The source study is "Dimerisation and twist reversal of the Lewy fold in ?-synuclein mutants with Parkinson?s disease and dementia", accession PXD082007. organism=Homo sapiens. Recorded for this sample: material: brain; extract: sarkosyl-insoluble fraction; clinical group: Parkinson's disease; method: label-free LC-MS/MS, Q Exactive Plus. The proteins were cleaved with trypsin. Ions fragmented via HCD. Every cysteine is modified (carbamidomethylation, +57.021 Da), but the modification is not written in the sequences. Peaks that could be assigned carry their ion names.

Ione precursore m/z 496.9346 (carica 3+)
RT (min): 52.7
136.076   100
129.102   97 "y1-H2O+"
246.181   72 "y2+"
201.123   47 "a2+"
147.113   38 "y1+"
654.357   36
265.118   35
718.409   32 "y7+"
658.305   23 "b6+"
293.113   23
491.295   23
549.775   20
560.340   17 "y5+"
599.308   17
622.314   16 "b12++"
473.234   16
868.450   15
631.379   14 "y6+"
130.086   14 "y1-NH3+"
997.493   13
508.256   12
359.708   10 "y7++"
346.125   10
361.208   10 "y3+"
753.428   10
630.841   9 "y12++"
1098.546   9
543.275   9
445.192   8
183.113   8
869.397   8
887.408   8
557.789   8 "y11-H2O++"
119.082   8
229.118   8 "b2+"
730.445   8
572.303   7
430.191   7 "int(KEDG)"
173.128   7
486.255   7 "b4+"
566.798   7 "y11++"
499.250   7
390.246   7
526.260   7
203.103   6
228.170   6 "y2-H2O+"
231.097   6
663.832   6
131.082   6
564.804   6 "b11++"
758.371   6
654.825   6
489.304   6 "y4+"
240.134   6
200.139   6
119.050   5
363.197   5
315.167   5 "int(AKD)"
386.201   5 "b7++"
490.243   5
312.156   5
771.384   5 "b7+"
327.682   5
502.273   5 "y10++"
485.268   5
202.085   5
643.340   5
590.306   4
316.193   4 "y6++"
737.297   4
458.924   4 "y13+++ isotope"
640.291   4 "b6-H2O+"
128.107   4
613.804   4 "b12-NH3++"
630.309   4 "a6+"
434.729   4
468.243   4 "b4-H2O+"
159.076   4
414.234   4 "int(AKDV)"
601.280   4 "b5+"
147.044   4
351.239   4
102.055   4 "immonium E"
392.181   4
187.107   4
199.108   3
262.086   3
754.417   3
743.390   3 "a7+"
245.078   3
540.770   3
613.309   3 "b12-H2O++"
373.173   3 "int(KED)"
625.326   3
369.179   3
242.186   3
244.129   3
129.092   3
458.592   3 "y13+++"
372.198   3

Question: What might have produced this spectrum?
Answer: N[Deamidated]LKEDGISAAKDVK
Posterior probability: 99%